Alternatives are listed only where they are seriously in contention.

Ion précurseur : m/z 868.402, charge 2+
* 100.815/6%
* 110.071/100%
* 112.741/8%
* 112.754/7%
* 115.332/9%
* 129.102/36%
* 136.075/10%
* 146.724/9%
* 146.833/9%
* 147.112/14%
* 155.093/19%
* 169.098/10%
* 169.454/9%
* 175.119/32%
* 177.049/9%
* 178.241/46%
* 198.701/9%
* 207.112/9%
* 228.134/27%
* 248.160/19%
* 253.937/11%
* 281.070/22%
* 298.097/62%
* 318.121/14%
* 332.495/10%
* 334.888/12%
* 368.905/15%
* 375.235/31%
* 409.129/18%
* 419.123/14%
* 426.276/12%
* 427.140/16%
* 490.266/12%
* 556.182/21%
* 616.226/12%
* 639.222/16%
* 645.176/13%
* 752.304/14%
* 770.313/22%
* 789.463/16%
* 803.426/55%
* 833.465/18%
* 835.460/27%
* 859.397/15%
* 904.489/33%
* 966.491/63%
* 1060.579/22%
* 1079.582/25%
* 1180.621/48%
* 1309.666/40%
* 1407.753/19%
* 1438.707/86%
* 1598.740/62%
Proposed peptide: HC[Carbamidomethyl]EETLYALEDTVR [99%]
Modified residues: carbamidomethylation on C2
Molecular formula: C73H114N20O27S
Calculated monoisotopic mass: 1734.7883 Da
Intensity explained: 60%
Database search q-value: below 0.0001
Source protein: Alanine--tRNA ligase (alaS, A0AAD1BIR5)
Protein positions: 729-742
Protein's organism: Prevotella intermedia
Labelled peaks:
ion	m/z
y1	175.119
y3	375.235
y4	490.266
y7	803.426
y8	966.491
y9	1079.582
y10	1180.621
y11	1309.666
y12	1438.707
y13	1598.740
b2	298.097
b3	427.140
b4	556.182
b6	770.313
b3-H2O	409.129
b5-H2O	639.222
b6-H2O	752.304
prec-H2O^2	859.397
int C[Carbamidomethyl]EE	419.123
H immonium	110.071
Y immonium	136.075

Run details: The biological material was derived from Prevotella intermedia ATCC 25611 = DSM 20706. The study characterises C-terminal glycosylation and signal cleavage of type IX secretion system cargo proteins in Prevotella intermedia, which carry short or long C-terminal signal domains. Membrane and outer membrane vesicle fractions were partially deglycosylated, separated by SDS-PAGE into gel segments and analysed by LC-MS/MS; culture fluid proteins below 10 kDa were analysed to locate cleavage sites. Proteins were cut into peptides with trypsin. Instrument of acquisition: Orbitrap Fusion Lumos.